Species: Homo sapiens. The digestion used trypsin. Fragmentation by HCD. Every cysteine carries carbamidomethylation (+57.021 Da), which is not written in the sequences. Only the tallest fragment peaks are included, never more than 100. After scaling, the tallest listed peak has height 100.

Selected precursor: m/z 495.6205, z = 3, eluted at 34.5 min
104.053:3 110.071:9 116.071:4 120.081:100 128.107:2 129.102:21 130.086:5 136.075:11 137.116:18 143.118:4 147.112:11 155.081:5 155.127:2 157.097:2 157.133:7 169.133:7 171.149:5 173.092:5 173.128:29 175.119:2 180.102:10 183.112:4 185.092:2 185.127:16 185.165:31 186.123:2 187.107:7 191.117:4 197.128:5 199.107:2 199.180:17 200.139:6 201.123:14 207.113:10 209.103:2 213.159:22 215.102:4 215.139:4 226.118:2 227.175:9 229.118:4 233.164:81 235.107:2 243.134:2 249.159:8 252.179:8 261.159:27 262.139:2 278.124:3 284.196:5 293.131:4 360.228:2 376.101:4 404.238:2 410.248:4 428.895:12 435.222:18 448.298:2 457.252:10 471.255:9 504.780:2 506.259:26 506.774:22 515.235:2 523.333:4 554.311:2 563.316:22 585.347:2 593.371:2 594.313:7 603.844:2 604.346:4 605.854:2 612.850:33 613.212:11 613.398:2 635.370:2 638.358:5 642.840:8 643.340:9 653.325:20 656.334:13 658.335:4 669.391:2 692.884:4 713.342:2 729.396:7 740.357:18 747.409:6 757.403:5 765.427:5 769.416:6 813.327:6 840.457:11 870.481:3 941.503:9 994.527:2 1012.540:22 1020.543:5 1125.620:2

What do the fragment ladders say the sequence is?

The precursor ion (m/z 495.6205, charge 3+) has a neutral mass of 1483.840 Da.

y ladder from the C-terminus, baseline water + proton = 19.018:
y1 147.112: +128.094 = K
y2 262.139: +115.027 = D
y ion 656.334: +394.195 = an unassigned stretch
y ion 769.416: +113.082 = L/I
y ion 840.457: +71.041 = A
y ion 941.503: +101.046 = T
y ion 1012.540: +71.037 = A
y ion 1125.620: +113.080 = L/I
Last y -> MH+ (whole peptide): 359.23 = an unassigned stretch

The b series is read from the N-terminus and starts from a proton (1.007):
b2 261.159: +260.152 = tentatively F + L/I, order unknown
b3 360.228: +99.069 = V

Sequence with mass gaps: [260.152 Da]VLATAL[394.195 Da]DK. Mass does not tell L from I, so L stands for either.

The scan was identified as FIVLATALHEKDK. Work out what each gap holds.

Gap 260.152 -> FI (260.152)
Gap 394.195 -> HEK (394.196)
Its calculated mass is 1483.840 Da, and the precursor gives 1483.840.

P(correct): 0.99
Explained peaks: 110.07 Imm-H, 120.08 Imm-F, 129.10 y1-H2O, 130.09 y1-NH3, 147.11 y1, 155.08 internal-AT-H2O, 157.13 internal-LA-CO, 173.09 internal-AT, 185.13 internal-LA, 185.17 internal-IV-CO, 187.11 y3-NH3^2, 213.16 internal-IV, 233.16 a2, 261.16 b2, 262.14 y2, 284.20 internal-VLA, 360.23 b3, 471.26 y8^2, 506.77 y9^2, 554.31 y10-H2O^2, 563.32 y10^2, 603.84 b11-NH3^2, 612.85 y11^2, 656.33 y5, 669.39 y12^2, 769.42 y6, 840.46 y7, 941.50 y8, 994.53 y9-H2O, 1012.54 y9, 1125.62 y10